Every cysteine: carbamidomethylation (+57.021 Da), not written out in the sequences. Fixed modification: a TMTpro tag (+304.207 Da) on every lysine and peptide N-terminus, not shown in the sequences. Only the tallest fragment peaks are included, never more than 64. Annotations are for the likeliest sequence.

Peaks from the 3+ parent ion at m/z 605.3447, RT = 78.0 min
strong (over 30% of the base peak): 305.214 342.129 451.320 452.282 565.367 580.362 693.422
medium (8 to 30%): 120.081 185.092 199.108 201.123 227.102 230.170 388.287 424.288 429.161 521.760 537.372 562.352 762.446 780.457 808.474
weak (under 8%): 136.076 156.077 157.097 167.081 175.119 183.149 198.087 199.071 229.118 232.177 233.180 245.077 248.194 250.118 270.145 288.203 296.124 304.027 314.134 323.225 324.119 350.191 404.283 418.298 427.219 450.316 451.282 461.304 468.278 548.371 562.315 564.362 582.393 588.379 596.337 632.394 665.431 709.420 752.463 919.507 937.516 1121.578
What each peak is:
m/z 452.282: b1
m/z 451.320: y1
m/z 565.367: b2
m/z 342.129: PED internal
m/z 580.362: y2
m/z 693.422: b3
m/z 305.214: tag ion
m/z 424.288: a1
m/z 227.102: PE internal
m/z 780.457: b4
m/z 199.108: PE-CO internal
m/z 201.123: DL-CO internal
m/z 762.446: b4-H2O
m/z 429.161: SPED internal
m/z 537.372: a2
m/z 120.081: Imm-F
m/z 562.352: y2-H2O
m/z 808.474: y4
m/z 185.092: SP internal
m/z 665.431: a3
m/z 752.463: a4
m/z 157.097: SP-CO internal
m/z 314.134: SPE internal
m/z 296.124: SPE-H2O internal
m/z 324.119: PED-H2O internal
m/z 937.516: y5
m/z 245.077: ED internal
m/z 167.081: SP-H2O internal
m/z 229.118: DL internal
m/z 919.507: y5-H2O
m/z 1121.578: b7
Candidate sequences:
#1 FIQSPEDLEK (99%)
Elemental formula: C70[13C]14H134N14[15N]4O25
Mass error: +0.2 ppm
Intensity explained: 79%
Backbone bonds with an ion: 9 of 9
Measured neutral mass: 1813.012 Da
Residues whose order the peaks leave open: none

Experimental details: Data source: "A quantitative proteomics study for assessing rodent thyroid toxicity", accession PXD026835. Sample organism: Rattus norvegicus. Sample details: strain: Wistar (RjHan:WI), male; material: liver; fraction: 2. Digestion was done with trypsin. Fragment spectra were generated by HCD and measured on Q Exactive HF.